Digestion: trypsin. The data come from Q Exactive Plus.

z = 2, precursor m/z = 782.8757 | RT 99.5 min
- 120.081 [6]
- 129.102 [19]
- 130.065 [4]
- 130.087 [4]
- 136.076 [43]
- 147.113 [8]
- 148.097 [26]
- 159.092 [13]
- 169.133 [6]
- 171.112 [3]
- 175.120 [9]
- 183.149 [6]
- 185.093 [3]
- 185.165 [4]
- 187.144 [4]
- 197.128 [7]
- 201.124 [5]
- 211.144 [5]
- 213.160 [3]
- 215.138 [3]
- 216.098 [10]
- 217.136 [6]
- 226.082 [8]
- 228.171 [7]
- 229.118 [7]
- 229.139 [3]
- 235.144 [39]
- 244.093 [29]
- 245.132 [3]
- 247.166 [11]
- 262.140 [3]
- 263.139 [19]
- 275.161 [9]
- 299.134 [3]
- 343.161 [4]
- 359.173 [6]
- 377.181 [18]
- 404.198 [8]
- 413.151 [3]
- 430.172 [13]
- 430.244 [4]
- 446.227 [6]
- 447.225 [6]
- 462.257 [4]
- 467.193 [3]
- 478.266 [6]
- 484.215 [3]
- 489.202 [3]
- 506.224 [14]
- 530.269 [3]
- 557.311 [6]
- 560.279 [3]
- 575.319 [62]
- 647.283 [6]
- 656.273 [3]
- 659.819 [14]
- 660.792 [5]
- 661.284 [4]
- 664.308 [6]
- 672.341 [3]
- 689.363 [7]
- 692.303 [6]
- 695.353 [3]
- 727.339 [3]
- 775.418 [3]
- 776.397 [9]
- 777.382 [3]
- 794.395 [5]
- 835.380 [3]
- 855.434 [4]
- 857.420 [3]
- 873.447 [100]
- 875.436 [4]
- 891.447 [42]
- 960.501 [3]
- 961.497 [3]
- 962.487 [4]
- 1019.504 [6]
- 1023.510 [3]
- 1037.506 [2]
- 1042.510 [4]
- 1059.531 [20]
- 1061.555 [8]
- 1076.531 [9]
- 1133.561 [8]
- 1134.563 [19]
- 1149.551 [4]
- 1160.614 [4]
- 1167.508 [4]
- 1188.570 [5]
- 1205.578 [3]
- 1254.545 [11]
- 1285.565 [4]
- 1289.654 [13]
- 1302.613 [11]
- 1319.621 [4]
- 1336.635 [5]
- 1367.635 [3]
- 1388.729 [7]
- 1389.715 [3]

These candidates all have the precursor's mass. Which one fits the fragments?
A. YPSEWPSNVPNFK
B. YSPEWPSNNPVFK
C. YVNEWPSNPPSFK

C, that is, YVNEWPSNPPSFK. Number of matched b and y ions: 1 for A, 1 for B and 14 for C.

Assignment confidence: 0.99
Fragment matches:
147.113: y1+
478.266: y4+
575.319: y5+
689.363: y6+
776.397: y7+
873.447: y8+
1059.531: y9+
530.269: y9++
1188.570: y10+
1302.613: y11+
263.139: b2+
377.181: b3+
506.224: b4+
692.303: b5+
129.102: y1-H2O+
130.087: y1-NH3+
557.311: y5-H2O+
672.341: y6-NH3+
855.434: y8-H2O+
1042.510: y9-NH3+
245.132: b2-H2O+
359.173: b3-H2O+
489.202: b4-NH3+
1167.508: b10-NH3+
1254.545: b11-NH3+
235.144: a2+
664.308: a5+
185.093: PS internal
216.098: NE-CO internal
226.082: NE-H2O internal
244.093: NE internal
299.134: PSN internal
343.161: VNE internal
430.172: NEW internal
120.081: imm F
136.076: imm Y
159.092: imm W